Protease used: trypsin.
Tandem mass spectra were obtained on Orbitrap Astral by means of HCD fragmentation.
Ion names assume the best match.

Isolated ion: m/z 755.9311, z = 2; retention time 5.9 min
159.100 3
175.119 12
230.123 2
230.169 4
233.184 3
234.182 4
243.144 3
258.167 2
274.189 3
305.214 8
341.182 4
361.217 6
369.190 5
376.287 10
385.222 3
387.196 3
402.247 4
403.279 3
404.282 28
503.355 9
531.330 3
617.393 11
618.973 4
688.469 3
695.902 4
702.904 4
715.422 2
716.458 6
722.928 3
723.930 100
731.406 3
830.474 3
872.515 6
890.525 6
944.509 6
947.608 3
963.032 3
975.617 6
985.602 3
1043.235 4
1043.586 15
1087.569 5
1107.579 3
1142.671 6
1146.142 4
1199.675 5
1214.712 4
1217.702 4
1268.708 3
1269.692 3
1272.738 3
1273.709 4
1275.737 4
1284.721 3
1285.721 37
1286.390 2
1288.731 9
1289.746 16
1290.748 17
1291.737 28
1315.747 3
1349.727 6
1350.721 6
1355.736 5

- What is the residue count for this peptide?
  11 residues long.

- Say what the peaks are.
  precursor-CH4SO++	723.930
b1+	404.282
y10-CH4SO+	1043.586
y1+	175.119
b3+	617.393
a1+	376.287
b2+	503.355
cleaved tag	305.214
b4+	716.458
b6-H2O+	872.515
y3+	361.217
b6+	890.525
y9-CH4SO+	944.509
y10+	1107.579
y8-CH4SO+	830.474
y2+	274.189
b7-H2O+	985.602
a4+	688.469
y7-CH4SO+	731.406
b10-CH4SO+	1272.738

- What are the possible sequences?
  (tmtpro)-VVNVSSIM(ox)SVR
Match confidence: 99%
Next best: none in contention